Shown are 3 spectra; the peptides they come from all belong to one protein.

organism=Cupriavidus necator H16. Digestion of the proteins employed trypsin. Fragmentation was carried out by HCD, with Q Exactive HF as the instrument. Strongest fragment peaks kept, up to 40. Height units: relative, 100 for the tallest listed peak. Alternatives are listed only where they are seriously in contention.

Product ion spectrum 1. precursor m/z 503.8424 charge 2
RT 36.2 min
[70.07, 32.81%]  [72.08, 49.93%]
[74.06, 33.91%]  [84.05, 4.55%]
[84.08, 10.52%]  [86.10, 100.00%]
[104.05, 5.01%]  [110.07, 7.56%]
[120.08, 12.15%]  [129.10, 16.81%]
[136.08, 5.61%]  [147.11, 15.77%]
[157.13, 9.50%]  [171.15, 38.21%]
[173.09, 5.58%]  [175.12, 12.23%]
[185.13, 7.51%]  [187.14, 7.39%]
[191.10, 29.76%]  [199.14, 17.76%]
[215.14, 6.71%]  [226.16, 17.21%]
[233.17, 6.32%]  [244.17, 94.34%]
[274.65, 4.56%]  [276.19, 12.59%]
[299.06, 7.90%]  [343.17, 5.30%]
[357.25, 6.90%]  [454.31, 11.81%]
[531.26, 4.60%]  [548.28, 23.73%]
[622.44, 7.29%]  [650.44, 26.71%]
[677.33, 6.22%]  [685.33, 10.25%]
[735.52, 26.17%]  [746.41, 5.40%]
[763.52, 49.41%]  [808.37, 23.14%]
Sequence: RALIPVLPK
Reliability: 99%
Peak assignments: 70.07 is immonium P, 72.08 is immonium V, 84.08 is immonium K-NH3, 86.10 is immonium L/I, 129.10 is y_1-H2O, 147.11 is y_1, 157.13 is int(AL-CO), 185.13 is int(AL), 226.16 is y_2-H2O, 244.17 is y_2, 276.19 is b_5^2, 357.25 is y_3, 454.31 is b_4, 622.44 is a_6, 650.44 is b_6, 735.52 is a_7, 763.52 is b_7

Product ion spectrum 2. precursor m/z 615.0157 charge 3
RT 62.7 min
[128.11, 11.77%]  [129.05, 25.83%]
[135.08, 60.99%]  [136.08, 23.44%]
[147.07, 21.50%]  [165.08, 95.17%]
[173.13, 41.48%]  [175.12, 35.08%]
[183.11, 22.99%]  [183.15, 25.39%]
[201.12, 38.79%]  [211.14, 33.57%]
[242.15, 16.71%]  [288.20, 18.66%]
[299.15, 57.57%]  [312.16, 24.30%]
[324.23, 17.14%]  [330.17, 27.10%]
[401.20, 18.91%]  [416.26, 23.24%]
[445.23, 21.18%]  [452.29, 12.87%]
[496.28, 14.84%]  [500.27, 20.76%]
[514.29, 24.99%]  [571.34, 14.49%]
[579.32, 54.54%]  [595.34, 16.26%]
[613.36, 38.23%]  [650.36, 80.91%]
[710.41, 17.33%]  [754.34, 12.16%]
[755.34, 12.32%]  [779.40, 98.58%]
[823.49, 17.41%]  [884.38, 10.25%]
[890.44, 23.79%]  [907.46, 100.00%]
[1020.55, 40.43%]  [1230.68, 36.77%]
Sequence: VTEVALPLLQEAYQLR
Reliability: 99%
Peak assignments: 136.08 is immonium Y, 173.13 is a_2, 175.12 is y_1, 183.11 is b_2-H2O, 183.15 is int(LP-CO), 201.12 is b_2, 211.14 is int(LP), 242.15 is int(LQ), 288.20 is y_2, 312.16 is b_3-H2O, 324.23 is int(LPL), 330.17 is b_3, 401.20 is int(TEVA), 416.26 is y_3, 445.23 is y_7-H2O^2, 452.29 is int(PLLQ), 500.27 is b_5, 579.32 is y_4, 595.34 is b_6-H2O, 613.36 is b_6, 650.36 is y_5, 710.41 is b_7, 779.40 is y_6, 823.49 is b_8, 890.44 is y_7-NH3, 907.46 is y_7, 1020.55 is y_8, 1230.68 is y_10

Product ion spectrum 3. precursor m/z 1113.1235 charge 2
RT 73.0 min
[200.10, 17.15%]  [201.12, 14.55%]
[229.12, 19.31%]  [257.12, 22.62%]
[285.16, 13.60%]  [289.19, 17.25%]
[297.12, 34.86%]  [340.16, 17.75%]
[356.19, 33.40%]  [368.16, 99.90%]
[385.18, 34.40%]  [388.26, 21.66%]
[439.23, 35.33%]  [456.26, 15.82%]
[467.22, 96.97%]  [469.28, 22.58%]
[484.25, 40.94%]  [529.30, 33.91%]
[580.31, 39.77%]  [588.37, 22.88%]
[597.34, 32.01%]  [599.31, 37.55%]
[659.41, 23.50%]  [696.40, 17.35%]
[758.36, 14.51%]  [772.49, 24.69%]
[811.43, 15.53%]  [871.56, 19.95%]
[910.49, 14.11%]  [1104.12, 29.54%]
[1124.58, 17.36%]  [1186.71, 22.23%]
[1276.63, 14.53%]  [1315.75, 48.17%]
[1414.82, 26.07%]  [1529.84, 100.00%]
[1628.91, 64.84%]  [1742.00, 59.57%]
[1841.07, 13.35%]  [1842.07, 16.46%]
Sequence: QAGGAVLVDVEDTVVLATVVAAK
Reliability: 99%
Peak assignments: 200.10 is b_2, 201.12 is y_2-NH3, 229.12 is int(VE), 257.12 is b_3, 285.16 is int(GGAV), 289.19 is y_3, 297.12 is b_4-NH3, 368.16 is b_5-NH3, 385.18 is b_5, 388.26 is y_4, 456.26 is a_6, 467.22 is b_6-NH3, 484.25 is b_6, 580.31 is b_7-NH3, 588.37 is y_6, 597.34 is b_7, 659.41 is y_7, 696.40 is b_8, 772.49 is y_8, 811.43 is b_9, 871.56 is y_9, 910.49 is b_10, 1104.12 is precursor-H2O^2, 1186.71 is y_12, 1315.75 is y_13, 1414.82 is y_14, 1529.84 is y_15, 1628.91 is y_16, 1742.00 is y_17, 1841.07 is y_18, 1842.07 is y_18 M+1

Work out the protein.
Polyribonucleotide nucleotidyltransferase (pnp, Q0KCT4).

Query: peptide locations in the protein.
QAGGAVLVDVEDTVVLATVVAAK (28-50), VTEVALPLLQEAYQLR (248-263), RALIPVLPK (411-419).

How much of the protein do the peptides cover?
48 out of 723 residues (7%).